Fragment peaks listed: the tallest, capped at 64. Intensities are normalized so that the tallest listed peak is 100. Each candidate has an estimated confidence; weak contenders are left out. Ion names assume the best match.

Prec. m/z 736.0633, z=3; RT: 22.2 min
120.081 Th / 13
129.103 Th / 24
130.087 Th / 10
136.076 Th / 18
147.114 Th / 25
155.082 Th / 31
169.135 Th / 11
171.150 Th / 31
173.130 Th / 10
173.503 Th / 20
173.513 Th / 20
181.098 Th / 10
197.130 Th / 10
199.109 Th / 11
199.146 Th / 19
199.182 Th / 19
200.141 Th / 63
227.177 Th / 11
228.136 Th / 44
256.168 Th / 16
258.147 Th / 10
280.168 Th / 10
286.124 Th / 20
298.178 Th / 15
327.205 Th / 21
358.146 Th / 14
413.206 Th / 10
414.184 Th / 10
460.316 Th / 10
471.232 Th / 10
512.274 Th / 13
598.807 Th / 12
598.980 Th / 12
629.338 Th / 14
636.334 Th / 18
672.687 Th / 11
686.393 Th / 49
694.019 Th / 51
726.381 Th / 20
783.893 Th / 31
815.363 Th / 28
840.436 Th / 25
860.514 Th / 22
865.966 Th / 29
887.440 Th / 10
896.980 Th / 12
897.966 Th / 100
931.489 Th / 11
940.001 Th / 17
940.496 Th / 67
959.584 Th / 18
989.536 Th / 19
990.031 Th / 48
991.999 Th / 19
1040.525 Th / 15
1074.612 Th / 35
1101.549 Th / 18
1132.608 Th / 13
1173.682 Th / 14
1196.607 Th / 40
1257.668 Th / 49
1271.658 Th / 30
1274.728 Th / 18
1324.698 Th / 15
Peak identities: 1257.668 (y11); 629.338 (y11²⁺); 783.893 (y14²⁺); 840.436 (y15²⁺); 896.980 (y16²⁺); 940.496 (y17²⁺); 990.031 (y18²⁺); 228.136 (b2); 327.205 (b3); 726.381 (b13²⁺); 200.141 (a2); 136.076 (immonium Y)
Peptide: NLVSLIN(+0.98)GHPYLEVAHVSSR
Chance of being right: 90%
Elemental formula: C98H156N28O30 | Monoisotopic mass: 2205.1542 Da | Precursor error: +6.3 ppm | Cleavages seen: 7 of 19 | From protein: Protein ARG5,6, mitochondrial (ARG5,6, Q01217) | Measured neutral mass: 2205.168 Da | Order not shown by the fragments: N1-L2, N7-H9, P10-E13, V14-R20

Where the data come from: The analysed material came from Saccharomyces cerevisiae. Proteolysis: trypsin. Fragmentation | HCD.